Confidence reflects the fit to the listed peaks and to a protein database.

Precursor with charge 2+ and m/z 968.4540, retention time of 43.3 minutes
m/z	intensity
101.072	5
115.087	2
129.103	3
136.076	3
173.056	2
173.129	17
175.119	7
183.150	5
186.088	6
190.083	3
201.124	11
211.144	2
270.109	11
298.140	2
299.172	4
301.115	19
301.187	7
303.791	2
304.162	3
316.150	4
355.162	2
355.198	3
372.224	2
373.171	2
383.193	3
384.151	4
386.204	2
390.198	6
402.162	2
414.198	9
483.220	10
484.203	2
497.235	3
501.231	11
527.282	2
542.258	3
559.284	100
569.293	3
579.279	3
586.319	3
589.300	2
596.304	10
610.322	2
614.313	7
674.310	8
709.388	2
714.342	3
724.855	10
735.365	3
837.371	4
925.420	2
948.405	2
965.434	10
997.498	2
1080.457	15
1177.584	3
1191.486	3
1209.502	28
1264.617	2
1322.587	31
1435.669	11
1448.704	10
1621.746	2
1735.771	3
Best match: TVDGQIIEDQYDPGTER, near certain, 99%
Formula: C81H126N22O33
Mass error: +4.0 ppm
Matched intensity: 79%
Cleavages seen: 13 of 16
Measured neutral mass: 1934.893 Da
Order not shown by the fragments: T1-V2, P13-T15
Ions assigned:
101.072	5	Imm-Q
115.087	2	?
129.103	3	?
136.076	3	Imm-Y
173.056	2	internal DG
173.129	17	a2
175.119	7	y1
183.150	5	?
186.088	6	internal GQ
190.083	3	?
201.124	11	b2
211.144	2	?
270.109	11	internal DPG
298.140	2	b3-H2O
299.172	4	internal GQI
301.115	19	internal DGQ
301.187	7	?
303.791	2	?
304.162	3	y2
316.150	4	b3
355.162	2	b4-H2O
355.198	3	?
372.224	2	?
373.171	2	b4
383.193	3	?
384.151	4	?
386.204	2	?
390.198	6	?
402.162	2	?
414.198	9	internal DGQI
483.220	10	y8 2+
484.203	2	b5-NH3
497.235	3	?
501.231	11	b5
527.282	2	?
542.258	3	y5-NH3
559.284	100	y5
569.293	3	?
579.279	3	?
586.319	3	a6
589.300	2	?
596.304	10	b6-H2O
610.322	2	?
614.313	7	b6
674.310	8	y6
709.388	2	b7-H2O
714.342	3	?
724.855	10	?
735.365	3	?
837.371	4	y7
925.420	2	?
948.405	2	y8-NH3
965.434	10	y8
997.498	2	?
1080.457	15	y9
1177.584	3	?
1191.486	3	y10-H2O
1209.502	28	y10
1264.617	2	?
1322.587	31	y11
1435.669	11	y12
1448.704	10	?
1621.746	2	?
1735.771	3	y15

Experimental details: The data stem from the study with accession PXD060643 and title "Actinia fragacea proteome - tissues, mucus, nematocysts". Origin (species): Actinia fragacea. Digest: trypsin. How were the spectra acquired? On Q Exactive HF, using HCD.